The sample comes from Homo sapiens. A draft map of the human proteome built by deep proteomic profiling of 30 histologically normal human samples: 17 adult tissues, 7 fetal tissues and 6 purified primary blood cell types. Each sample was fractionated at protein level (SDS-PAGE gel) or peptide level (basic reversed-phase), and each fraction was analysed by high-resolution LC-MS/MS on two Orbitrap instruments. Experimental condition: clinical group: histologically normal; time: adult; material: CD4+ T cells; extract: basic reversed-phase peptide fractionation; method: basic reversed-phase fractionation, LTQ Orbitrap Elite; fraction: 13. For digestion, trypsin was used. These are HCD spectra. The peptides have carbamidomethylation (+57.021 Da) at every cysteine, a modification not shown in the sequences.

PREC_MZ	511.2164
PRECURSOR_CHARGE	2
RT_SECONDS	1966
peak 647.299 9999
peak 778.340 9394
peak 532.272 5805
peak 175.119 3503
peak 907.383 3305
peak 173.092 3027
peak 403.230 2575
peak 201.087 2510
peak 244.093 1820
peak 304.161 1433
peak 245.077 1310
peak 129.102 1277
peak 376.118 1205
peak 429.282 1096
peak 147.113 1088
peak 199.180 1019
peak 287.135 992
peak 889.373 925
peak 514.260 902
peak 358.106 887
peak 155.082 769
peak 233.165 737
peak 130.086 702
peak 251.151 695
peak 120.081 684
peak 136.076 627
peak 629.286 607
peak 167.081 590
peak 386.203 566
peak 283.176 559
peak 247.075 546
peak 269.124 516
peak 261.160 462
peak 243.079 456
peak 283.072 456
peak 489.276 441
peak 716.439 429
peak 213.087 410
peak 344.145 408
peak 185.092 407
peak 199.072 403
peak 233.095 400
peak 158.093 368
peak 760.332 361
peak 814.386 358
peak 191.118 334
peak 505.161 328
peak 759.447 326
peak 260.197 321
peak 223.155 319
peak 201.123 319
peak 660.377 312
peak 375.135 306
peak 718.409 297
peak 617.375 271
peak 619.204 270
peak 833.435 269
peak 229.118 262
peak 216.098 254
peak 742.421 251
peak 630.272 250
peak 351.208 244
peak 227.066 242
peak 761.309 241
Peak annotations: 175.119 [y1] | 304.161 [y2] | 403.230 [y3] | 532.272 [y4] | 647.299 [y5] | 778.340 [y6] | 907.383 [y7] | 244.093 [b2] | 375.135 [b3] | 619.204 [b5] | 158.093 [y1-NH3] | 287.135 [y2-NH3] | 386.203 [y3-NH3] | 514.260 [y4-H2O] | 629.286 [y5-H2O] | 630.272 [y5-NH3] | 760.332 [y6-H2O] | 761.309 [y6-NH3] | 889.373 [y7-H2O] | 216.098 [a2] | 201.123 [int(EV-CO)] | 227.066 [int(DE-H2O)] | 229.118 [int(EV)] | 245.077 [int(DE)] | 247.075 [int(MD)] | 344.145 [int(DEV)] | 358.106 [int(EMD-H2O)] | 376.118 [int(EMD)] | 505.161 [int(EMDE)]
Ranking:
  [+43.0058]-AEMDEVER (0.99)
Theoretical neutral mass: 1020.4182 Da | Error: +0.0 ppm | Intensity explained: 68% | Order not shown by the fragments: none